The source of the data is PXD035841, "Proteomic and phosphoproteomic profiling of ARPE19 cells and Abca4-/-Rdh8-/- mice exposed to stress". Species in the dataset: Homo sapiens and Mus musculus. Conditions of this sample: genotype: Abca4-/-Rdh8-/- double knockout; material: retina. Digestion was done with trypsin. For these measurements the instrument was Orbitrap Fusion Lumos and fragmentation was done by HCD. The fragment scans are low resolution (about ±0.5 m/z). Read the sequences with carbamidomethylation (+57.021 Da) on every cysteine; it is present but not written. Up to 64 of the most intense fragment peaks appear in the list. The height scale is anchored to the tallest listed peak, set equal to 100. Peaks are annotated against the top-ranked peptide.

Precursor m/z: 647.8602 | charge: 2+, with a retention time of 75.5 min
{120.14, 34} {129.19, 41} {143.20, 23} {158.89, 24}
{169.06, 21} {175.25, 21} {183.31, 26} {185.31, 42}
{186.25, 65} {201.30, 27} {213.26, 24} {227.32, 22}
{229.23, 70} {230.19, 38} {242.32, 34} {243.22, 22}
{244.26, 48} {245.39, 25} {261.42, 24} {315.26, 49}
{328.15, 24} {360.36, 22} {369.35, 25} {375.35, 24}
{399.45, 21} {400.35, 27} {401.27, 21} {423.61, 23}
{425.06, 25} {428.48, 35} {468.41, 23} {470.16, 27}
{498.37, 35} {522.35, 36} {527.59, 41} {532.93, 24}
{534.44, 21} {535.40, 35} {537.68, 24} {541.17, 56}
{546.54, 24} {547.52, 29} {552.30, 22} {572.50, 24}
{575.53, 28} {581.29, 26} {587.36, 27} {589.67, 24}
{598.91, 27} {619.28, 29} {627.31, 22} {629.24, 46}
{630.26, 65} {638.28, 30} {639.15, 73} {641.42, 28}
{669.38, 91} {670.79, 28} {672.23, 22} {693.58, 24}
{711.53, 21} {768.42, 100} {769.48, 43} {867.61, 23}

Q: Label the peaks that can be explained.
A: y1 at 175.25, y3 at 375.35, y4 at 522.35, y5 at 669.38, y6 at 768.42, y7 at 867.61, b2 at 186.25, b3 at 315.26, b4 at 428.48, b5 at 527.59, b2-NH3 at 169.06, a4 at 400.35, precursor-H2O²⁺ at 639.15, imm F at 120.14, y6 isotope at 769.48

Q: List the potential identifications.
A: GQELVVFFSLR (99%)

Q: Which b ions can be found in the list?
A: b2, b3, b4 and b5.

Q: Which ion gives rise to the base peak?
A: That peak, m/z 768.42, is y6: the last 6 residues (VFFSLR), charge 1+.